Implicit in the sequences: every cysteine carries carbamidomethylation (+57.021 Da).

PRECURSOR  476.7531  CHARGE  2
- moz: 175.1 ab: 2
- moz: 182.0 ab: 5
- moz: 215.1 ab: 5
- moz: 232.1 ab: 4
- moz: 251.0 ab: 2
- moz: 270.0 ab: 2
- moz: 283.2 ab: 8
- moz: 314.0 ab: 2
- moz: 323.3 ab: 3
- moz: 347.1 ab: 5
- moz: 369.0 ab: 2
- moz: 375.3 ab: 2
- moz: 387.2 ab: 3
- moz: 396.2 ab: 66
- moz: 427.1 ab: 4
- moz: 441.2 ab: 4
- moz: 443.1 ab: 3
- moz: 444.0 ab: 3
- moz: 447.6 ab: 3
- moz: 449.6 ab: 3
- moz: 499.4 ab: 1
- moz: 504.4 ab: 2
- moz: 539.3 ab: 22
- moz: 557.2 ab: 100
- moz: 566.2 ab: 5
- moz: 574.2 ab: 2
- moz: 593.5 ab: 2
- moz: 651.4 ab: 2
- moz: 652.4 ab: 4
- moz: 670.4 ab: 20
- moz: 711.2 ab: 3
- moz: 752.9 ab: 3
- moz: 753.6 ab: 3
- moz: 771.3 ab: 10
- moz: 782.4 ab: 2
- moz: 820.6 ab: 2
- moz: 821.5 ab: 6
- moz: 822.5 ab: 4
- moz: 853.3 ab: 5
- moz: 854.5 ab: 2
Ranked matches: {"EGTVGLITY": "99%"}
Modified residues: none
Mass error: +0.4 ppm
Matched intensity: 74%
Cleavages seen: 4 of 8
From protein: DNA topoisomerase 1 (topA, P39814)
Organism: Bacillus subtilis
Precursor neutral mass: 951.492 Da
Residues the ladder does not order: E1-V4, G5-L6
Peak assignments: 182.0 (y1), 283.2 (y2), 387.2 (b4), 396.2 (y3), 539.3 (b6-H2O), 557.2 (b6), 566.2 (y5), 652.4 (b7-H2O), 670.4 (b7), 771.3 (b8)

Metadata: organism=Bacillus subtilis subsp. subtilis str. 168. Sample conditions: strain: 168; material: cells; medium: LB; extract: anti-FLAG affinity pull-down, in-gel tryptic digest. Proteins were digested with trypsin. Instrument for these spectra: Q Exactive Plus. Low-resolution MS/MS; allow 0.5 m/z on fragment masses.